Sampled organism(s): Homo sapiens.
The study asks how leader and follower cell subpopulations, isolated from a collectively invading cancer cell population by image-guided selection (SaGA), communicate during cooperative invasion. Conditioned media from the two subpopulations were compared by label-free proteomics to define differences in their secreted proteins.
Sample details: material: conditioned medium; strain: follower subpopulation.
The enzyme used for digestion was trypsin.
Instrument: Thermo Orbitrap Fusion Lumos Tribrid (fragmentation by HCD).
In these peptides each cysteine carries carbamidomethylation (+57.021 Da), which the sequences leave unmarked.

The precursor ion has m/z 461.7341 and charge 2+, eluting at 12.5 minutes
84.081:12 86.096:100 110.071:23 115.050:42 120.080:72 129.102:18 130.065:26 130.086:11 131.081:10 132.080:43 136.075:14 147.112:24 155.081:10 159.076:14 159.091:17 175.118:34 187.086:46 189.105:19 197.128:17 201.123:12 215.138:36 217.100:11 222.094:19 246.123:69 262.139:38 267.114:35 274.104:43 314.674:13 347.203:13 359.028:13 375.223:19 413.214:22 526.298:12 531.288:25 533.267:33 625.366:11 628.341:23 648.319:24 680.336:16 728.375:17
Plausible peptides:
1) ELFGETAR: fair
Measured neutral mass: 921.454 Da
Marked peaks: y1 = 175.118, y3 = 347.203, y5 = 533.267, y6 = 680.336, a2 = 215.138, L/I immonium = 86.096, F immonium = 120.080